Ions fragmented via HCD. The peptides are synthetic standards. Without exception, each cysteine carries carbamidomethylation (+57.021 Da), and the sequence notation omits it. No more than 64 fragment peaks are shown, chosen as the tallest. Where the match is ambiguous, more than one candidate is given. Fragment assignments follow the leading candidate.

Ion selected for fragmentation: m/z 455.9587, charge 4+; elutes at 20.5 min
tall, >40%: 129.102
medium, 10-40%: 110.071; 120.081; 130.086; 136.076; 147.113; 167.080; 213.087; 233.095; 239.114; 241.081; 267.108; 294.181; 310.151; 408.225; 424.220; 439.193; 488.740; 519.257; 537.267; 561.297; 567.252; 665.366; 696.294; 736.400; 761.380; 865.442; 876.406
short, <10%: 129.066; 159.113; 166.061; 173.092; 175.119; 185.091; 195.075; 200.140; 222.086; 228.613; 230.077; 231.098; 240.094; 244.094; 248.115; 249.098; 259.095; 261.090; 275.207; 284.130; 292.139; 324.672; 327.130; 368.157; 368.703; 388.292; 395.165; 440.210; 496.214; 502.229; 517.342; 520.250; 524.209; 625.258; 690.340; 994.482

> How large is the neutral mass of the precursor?
1819.806 Da, i.e. (m/z − 1.00728) × 4.

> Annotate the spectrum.
mz,ion
147.113,y1
294.181,y2
408.225,y3
537.267,y4
665.366,y5
736.400,y6
368.703,y6++
865.442,y7
994.482,y8
173.092,b2
310.151,b3
439.193,b4
567.252,b5
284.130,b5++
696.294,b6
129.102,y1-H2O
130.086,y1-NH3
519.257,y4-H2O
324.672,y5-NH3++
424.220,y7-H2O++
488.740,y8-H2O++
292.139,b3-H2O
200.140,internal-AK
231.098,internal-EE-CO
233.095,internal-EM-CO
239.114,internal-TH
241.081,internal-EE-H2O
244.094,internal-EN
249.098,internal-HE-H2O
259.095,internal-EE
261.090,internal-EM
267.108,internal-HE
368.157,internal-THE
395.165,internal-HEQ
496.214,internal-THEQ
524.209,internal-HEQE
110.071,imm. H
120.081,imm. F

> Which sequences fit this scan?
ATHEQEMEEAKENFK (prob. 99%)

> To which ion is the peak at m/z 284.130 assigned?
The peak at m/z 284.130 is the ion b5++, which here means the first 5 residues (ATHEQ), charge 2+.

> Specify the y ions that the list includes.
y1, y2, y3, y4, y5, y6, y7 and y8.

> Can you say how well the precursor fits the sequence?
The m/z should be 455.9584 in theory, so the error is +0.6 ppm.

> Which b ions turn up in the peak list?
b2, b3, b4, b5 and b6.